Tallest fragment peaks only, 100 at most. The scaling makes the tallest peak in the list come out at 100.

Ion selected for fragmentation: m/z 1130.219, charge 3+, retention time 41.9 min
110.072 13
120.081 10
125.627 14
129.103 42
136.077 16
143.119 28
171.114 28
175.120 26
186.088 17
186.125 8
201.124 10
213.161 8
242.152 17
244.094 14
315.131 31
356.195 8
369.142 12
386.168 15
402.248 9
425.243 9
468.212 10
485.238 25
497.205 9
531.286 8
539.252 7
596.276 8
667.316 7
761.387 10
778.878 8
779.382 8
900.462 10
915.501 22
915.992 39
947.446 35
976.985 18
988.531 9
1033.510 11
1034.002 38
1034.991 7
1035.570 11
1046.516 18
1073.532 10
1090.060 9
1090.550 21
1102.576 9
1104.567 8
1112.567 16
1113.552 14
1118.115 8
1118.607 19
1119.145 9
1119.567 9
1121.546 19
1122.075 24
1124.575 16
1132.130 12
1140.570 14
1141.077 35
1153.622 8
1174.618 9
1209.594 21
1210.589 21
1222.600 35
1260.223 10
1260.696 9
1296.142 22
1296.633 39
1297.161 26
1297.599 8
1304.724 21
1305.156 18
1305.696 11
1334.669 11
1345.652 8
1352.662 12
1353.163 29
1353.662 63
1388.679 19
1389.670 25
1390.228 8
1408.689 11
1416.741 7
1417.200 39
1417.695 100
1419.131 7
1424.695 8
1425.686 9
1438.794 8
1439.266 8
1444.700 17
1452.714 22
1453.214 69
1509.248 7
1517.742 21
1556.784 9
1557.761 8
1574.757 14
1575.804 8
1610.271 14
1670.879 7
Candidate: no reliable match

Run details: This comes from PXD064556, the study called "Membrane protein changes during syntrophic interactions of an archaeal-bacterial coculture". Organisms in this study: Nitratidesulfovibrio vulgaris str. Hildenborough and Methanococcus maripaludis S2. Conditions of this sample: material: whole cells; medium: CCMA medium, anaerobic, 37 °C; time: stationary phase. Digestion protease: trypsin. Acquisition details: instrument Orbitrap Exploris 480, fragmentation HCD.